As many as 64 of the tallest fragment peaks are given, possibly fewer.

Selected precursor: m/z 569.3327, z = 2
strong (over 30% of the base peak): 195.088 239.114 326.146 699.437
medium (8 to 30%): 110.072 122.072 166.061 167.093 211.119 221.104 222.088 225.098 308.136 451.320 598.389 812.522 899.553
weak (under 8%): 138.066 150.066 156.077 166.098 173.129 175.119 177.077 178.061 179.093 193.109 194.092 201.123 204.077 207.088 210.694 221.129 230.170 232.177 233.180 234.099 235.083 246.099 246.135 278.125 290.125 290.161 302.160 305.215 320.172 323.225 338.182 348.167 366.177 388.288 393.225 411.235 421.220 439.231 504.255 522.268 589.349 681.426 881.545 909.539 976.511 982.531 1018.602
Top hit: THSITFK[+304.2071] 0.99
Formula: C46[13C]7H85N11[15N]2O14; Error: -0.5 ppm; Share of listed intensity explained: 65%; Backbone bonds with an ion: 5 of 6; Protein: Titin (TTN, Q8WZ42)
Fragment annotation: 239.114 = b2 | 326.146 = b3 | 699.437 = y3 | 451.320 = y1 | 110.072 = Imm-H | 308.136 = b3-H2O | 598.389 = y2 | 899.553 = y5 | 225.098 = int HS | 812.522 = y4 | 211.119 = a2 | 221.104 = b2-H2O | 421.220 = b4-H2O | 305.215 = tag ion | 173.129 = int SI-CO | 881.545 = y5-H2O | 522.268 = b5-H2O | 1018.602 = y6-H2O | 201.123 = int SI | 681.426 = y3-H2O | 207.088 = int HS-H2O | 411.235 = a4 | 320.172 = int HSI-H2O | 439.231 = b4 | 338.182 = int HSI

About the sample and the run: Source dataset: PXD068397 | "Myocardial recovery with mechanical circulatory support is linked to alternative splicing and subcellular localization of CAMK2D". The sample was sourced from Homo sapiens. The peptides result from digestion with trypsin. These spectra were measured on Q Exactive HF-X. Fragments with a clear isotope pattern were recalculated as singly charged ions.